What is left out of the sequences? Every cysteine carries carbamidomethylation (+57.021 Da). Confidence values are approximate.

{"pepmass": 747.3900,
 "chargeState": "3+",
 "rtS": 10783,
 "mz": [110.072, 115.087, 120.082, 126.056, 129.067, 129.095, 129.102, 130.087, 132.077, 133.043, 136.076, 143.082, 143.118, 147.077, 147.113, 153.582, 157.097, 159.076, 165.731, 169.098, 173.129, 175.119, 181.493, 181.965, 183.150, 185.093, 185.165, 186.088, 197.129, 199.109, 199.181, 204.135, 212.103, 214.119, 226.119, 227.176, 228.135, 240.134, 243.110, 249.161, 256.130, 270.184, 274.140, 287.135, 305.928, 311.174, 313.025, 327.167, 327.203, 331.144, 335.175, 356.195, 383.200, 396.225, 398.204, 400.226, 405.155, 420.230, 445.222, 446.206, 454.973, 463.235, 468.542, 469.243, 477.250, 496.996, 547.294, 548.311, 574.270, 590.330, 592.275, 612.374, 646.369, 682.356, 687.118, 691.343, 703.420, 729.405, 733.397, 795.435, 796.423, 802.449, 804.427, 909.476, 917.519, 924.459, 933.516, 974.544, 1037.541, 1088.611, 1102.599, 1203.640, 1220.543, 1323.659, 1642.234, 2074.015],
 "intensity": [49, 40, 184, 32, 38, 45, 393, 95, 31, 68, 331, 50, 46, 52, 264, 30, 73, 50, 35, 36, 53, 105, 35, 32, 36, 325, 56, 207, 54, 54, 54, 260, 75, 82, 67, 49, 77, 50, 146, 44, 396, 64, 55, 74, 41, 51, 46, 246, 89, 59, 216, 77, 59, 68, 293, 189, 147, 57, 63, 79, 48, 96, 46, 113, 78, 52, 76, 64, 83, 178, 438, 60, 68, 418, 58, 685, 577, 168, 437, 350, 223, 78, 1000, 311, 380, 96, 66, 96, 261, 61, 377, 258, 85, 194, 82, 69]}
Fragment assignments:
147.113	y1 +K
204.135	y2 +G
335.175	y3 +M
463.235	y4 +Q
592.275	y5 +E
691.343	y6 +V
804.427	y7 +L
917.519	y8 +I
1102.599	y10 +GQ
1203.640	y11 +T
682.356	b6
795.435	b7 +L
909.476	b8 +N
1037.541	b9 +Q
1323.659	b12 +TGQ
129.102	y1-H2O
130.087	y1-NH3
445.222	y4-H2O
446.206	y4-NH3
574.270	y5-H2O
175.119	b3-H2O^2
183.150	a2
159.076	int TG
186.088	int GQ
199.181	int IL-CO
227.176	int IL
228.135	int LN
243.110	int NQ
287.135	int QTG
356.195	int LNQ
Leading candidate: IPRADELNQTGQILVEQMGK
Confidence: 90%
Precursor mass error: -6.6 ppm | Share of listed intensity explained: 51% | Backbone bonds with an ion: 13 of 19 | Observed mass: 2239.148 Da | Stretches of unproven order: I1-E6, G11-Q12

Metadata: Sample species: Homo sapiens. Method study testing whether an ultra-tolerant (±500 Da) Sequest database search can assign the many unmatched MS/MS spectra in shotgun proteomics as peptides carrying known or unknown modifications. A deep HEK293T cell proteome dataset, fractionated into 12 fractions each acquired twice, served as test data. Experimental condition: strain: HEK293T; material: cells; method: Q Exactive, data-dependent MS/MS. The protein sample was treated with trypsin for digestion. Fragmentation was done with HCD.